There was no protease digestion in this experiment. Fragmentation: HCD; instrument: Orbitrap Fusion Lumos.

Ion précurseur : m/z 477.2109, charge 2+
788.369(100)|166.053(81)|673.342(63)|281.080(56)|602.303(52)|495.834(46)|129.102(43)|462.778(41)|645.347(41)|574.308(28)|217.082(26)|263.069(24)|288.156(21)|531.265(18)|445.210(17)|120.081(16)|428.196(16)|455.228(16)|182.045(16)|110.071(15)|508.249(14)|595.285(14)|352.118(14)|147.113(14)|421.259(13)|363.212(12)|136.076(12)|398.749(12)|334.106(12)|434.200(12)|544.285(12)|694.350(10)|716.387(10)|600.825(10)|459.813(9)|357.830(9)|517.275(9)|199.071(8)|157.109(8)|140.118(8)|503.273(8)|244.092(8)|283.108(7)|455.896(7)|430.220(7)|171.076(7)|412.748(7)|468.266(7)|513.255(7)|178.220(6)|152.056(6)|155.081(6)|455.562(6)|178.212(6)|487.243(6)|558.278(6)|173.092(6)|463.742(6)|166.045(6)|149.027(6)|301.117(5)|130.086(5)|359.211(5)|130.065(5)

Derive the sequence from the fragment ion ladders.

Precursor (2+) at m/z 477.2109: neutral mass 952.407 Da.

From a start of water plus a proton (19.018), the y ions read from the C-terminal end:
y1 166.053: +147.035 = M(+15.99)
y2 281.080: +115.027 = D
y3 352.118: +71.038 = A
End of the y ladder to MH+: 601.30 = a stretch that the mass alone does not identify

b ladder as read from the N-terminus, with a proton (1.007) as the base:
b 430.220: +429.213 = a stretch that the mass alone does not identify
b 531.265: +101.045 = T
b 602.303: +71.038 = A
b 673.342: +71.039 = A
b 788.369: +115.027 = D
From the last b ion to the whole peptide (MH+, less water): 147.03 = M(+15.99)

Reading, N- to C-terminus: [429.213 Da]TAADM(+15.99) (unresolved stretches are given as masses).

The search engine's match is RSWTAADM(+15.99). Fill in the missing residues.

The gap of 429.213 is RSW, calculated 429.212.
Calculated mass 952.407 Da; observed 952.407 Da.

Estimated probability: 99%
Annotation: 166.05 y1 | 217.08 y2-CH4SO | 263.07 y2-H2O | 281.08 y2 | 334.11 y3-H2O | 352.12 y3 | 430.22 b3 | 445.21 precursor-CH4SO 2+ | 503.27 a4 | 513.26 b4-H2O | 531.27 b4 | 574.31 a5 | 602.30 b5 | 645.35 a6 | 673.34 b6 | 788.37 b7